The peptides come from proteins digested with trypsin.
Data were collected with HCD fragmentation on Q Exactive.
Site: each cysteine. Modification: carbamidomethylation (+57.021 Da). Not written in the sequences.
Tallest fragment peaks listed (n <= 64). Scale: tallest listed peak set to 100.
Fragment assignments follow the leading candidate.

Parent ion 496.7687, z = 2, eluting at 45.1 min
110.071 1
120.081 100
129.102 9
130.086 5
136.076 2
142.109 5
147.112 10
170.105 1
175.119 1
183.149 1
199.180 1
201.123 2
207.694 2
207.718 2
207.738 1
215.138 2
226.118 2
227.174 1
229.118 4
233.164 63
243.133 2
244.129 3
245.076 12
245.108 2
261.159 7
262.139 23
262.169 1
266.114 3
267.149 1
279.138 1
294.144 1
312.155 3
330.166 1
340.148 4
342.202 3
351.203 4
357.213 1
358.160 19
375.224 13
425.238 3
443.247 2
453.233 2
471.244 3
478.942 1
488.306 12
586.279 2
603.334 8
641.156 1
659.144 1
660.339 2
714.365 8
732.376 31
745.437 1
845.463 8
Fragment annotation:
  147.112 y1+
  262.139 y2+
  375.224 y3+
  488.306 y4+
  603.334 y5+
  732.376 y6+
  845.463 y7+
  261.159 b2+
  129.102 y1-H2O+
  130.086 y1-NH3+
  244.129 y2-H2O+
  357.213 y3-H2O+
  714.365 y6-H2O+
  233.164 a2+
  199.180 int(LL-CO)
  201.123 int(DL-CO)
  215.138 int(IE-CO)
  227.174 int(LL)
  229.118 int(DL)
  243.133 int(IE)
  245.076 int(ED)
  340.148 int(IED-H2O)
  342.202 int(DLL)
  358.160 int(IED)
  471.244 int(IEDL)
  120.081 Imm-F
Top candidate: FIEDLLDK
Reliability: secure
Modified residues: none
Calculated monoisotopic mass: 991.5226 Da
Mass error: +0.2 ppm
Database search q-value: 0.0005
Neutral mass: 991.523 Da
Residues the ladder does not order: none